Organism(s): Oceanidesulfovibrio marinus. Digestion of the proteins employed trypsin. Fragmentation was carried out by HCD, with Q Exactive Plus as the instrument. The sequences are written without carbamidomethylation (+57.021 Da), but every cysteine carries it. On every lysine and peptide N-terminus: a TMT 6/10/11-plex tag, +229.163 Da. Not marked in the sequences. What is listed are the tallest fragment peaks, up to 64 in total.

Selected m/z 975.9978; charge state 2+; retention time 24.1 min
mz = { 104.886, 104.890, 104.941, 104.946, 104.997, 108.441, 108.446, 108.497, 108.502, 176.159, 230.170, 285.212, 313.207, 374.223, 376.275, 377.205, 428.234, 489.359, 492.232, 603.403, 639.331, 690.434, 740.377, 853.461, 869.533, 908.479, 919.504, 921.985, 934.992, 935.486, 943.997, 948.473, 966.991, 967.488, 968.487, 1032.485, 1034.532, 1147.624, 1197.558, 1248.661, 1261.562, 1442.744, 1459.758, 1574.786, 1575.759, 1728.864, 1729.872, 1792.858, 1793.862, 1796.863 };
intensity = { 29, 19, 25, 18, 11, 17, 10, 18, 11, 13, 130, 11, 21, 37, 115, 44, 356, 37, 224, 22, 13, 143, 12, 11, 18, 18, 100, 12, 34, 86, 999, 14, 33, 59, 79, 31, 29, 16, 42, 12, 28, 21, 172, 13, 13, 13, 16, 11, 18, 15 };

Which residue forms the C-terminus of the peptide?
It is lysine (K).

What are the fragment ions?
y1 at 376.275, y2 at 489.359, y3 at 603.403, y4 at 690.434, y6 at 919.504, y7 at 1034.532, y8 at 1147.624, y9 at 1248.661, y11 at 1459.758, y12 at 1574.786, b1 at 377.205, b2 at 492.232, b7 at 1032.485, b9 at 1261.562, y11-NH3 at 1442.744, b2-CH4SO at 428.234, b4-CH4SO at 639.331, b5-CH4SO at 740.377, b6-CH4SO at 853.461, b7-CH4SO at 968.487, b9-CH4SO at 1197.558, prec-CH4SO++ at 943.997, prec-H2O++ at 966.991, prec-NH3++ at 967.488, whole tag at 230.170

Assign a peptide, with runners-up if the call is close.
M(ox)DPNTLDNDSNLK
Est. probability: 99%
Other possibilities: none close